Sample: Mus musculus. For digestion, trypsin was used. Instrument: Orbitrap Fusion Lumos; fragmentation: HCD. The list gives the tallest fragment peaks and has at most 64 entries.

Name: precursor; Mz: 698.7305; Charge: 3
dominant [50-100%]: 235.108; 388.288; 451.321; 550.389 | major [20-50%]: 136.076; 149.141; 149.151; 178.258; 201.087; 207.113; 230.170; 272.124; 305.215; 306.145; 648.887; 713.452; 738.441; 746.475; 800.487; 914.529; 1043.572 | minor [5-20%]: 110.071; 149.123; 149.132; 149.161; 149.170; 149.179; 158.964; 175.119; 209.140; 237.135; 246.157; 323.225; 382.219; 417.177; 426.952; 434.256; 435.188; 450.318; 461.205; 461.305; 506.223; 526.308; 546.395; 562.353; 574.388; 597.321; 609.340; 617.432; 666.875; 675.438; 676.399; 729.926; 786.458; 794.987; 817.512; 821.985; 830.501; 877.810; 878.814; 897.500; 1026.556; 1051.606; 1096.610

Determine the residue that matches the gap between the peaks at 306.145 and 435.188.
Subtraction gives 129.043, which matches the residue mass of glutamate (E) (129.043).

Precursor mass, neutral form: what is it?
It comes to 2093.170 Da, via (m/z − 1.00728) × 3.

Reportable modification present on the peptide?
Yes. To be listed: a TMTpro tag on K7 and a TMTpro tag on K13.

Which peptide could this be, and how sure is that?
AYAEALK[+304.2071]ENSYVK[+304.2071] - very high

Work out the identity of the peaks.
136.076  Y immonium
201.087  internal-AE
207.113  a2
235.108  b2
272.124  internal-AEA
305.215  cleaved tag
306.145  b3
417.177  b4-H2O
435.188  b4
451.321  y1
506.223  b5
526.308  b7++
546.395  internal-LK[+304.2071]
550.389  y2
562.353  internal-K[+304.2071]E
617.432  internal-ALK[+304.2071]
675.438  internal-LK[+304.2071]E
676.399  internal-K[+304.2071]EN
713.452  y3
729.926  y7-NH3++
738.441  y7++
746.475  internal-EALK[+304.2071]
794.987  y8++
800.487  y4
821.985  y9-NH3++
830.501  y9++
897.500  y5-NH3
914.529  y5
1043.572  y6
1051.606  b7

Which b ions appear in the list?
b2, b3, b4, b5 and b7.